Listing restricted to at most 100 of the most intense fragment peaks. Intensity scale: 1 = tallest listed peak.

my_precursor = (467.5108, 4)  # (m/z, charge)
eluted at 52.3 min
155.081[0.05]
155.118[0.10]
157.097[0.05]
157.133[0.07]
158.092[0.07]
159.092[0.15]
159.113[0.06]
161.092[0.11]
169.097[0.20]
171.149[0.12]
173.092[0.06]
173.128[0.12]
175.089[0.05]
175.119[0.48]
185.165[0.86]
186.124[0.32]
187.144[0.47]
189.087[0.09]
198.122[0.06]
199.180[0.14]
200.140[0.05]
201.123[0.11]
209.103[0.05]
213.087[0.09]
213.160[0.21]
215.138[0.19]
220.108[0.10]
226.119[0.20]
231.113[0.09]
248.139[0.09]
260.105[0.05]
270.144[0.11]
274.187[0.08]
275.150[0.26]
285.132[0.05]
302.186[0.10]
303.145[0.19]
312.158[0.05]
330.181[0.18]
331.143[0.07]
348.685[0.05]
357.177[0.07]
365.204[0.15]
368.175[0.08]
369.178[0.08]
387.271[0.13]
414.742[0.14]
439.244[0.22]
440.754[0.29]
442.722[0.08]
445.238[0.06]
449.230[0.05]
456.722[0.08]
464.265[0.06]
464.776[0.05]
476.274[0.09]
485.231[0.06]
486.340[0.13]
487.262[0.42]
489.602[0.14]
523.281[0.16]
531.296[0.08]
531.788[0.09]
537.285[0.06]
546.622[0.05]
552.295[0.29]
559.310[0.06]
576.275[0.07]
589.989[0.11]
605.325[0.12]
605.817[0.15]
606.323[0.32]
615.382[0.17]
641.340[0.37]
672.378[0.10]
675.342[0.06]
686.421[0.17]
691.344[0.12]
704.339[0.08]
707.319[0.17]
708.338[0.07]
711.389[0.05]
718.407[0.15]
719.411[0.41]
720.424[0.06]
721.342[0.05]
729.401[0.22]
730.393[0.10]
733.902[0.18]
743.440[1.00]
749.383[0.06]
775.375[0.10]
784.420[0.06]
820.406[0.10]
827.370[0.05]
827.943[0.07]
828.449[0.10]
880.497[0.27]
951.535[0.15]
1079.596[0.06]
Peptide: VLSTK(+57.02)AMQAHGAEVLVR
Confidence: 0.90
Calculated monoisotopic mass: 1866.0146 Da
Backbone bonds with an ion: 16 of 16
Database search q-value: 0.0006
Observed mass: 1866.014 Da
Peak identities: y(7)+ at 743.440, a(2)+ at 185.165, y(1)+ at 175.119, y(12)++ at 641.340, y(8)++ at 440.754, y(15)+++ at 552.295, y(8)+ at 880.497, b(2)+ at 213.160, y(13)++ at 733.902, y(6)+ at 686.421, y(5)+ at 615.382, y(14)+++ at 523.281, y(11)++ at 605.817, y(9)+ at 951.535, y(13)+++ at 489.602, y(3)+ at 387.271, y(4)+ at 486.340, b(13)++ at 691.344, int LS-CO at 173.128, y(16)+++ at 589.989, int LS at 201.123, int ST-CO at 161.092, y(15)++ isotope at 828.449, y(10)-NH3++ at 531.788, y(9)++ at 476.274, int ST at 189.087, y(10)-H2O++ at 531.296, y(2)+ at 274.187, int AMQ at 331.143, y(15)++ at 827.943, int GAEV at 357.177, y(1)-NH3+ at 158.092, int STK(+57.02)A at 445.238, y(10)+ at 1079.596, y(14)++ at 784.420, int AH at 209.103, int MQ at 260.105

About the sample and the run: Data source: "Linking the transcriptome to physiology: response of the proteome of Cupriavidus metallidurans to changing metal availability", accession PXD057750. Organism: Cupriavidus metallidurans CH34. Conditions of this sample: medium: Tris-buffered mineral salt medium with sodium gluconate. Proteolytic enzyme: trypsin. Note that the data were acquired on Orbitrap Exploris 480 with HCD fragmentation.